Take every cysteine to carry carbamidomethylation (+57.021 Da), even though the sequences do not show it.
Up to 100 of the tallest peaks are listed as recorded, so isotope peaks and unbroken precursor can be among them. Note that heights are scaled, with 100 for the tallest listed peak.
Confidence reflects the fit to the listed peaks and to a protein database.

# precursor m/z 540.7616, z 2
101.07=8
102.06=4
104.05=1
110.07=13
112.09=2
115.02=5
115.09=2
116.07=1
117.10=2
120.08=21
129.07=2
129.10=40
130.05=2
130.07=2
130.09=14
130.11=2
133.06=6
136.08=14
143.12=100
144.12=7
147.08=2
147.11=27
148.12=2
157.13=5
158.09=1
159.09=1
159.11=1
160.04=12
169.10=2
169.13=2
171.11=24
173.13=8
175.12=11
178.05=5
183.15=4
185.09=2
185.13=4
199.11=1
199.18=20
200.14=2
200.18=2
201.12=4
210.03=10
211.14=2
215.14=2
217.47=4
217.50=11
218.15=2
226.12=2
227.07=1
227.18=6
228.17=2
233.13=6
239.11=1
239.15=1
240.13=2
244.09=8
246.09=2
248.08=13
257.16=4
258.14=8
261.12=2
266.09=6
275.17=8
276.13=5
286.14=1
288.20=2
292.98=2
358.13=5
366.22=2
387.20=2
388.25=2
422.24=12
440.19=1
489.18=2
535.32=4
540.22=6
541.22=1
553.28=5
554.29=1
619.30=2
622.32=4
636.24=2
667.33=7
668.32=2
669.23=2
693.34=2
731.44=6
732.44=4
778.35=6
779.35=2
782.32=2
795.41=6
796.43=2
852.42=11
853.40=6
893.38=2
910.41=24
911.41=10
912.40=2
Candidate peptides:
#1 GIDQNMFQK (99%)
Mods: none | Calculated monoisotopic mass: 1079.5070 Da | Precursor error: +1.5 ppm | Matched intensity: 55% | Protein's organism: Homo sapiens | Measured neutral mass: 1079.509 Da
Assignments:
- y1, 147.11
- y2, 275.17
- y3, 422.24
- y4, 553.28
- y5, 667.33
- y7, 910.41
- b2, 171.11
- b3, 286.14
- y1-H2O, 129.10
- y1-NH3, 130.09
- y2-H2O, 257.16
- y6-NH3, 778.35
- y7-NH3, 893.38
- a2, 143.12
- a3, 258.14
- int DQ, 244.09
- int NM, 246.09
- int FQ, 276.13
- int DQN, 358.13
- int DQNM, 489.18
- immonium Q, 101.07
- immonium M, 104.05
- immonium F, 120.08
- a2+i, 144.12
- y1+i, 148.12
- y5+i, 668.32
- y6-NH3+i, 779.35
- y7+i, 911.41

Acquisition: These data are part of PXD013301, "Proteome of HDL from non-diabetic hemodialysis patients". The biological material was derived from Homo sapiens. Conditions of this sample: material: HDL from plasma; clinical group: healthy control (potential kidney donor). Protein digestion was performed with trypsin. Instrument of acquisition: Q Exactive.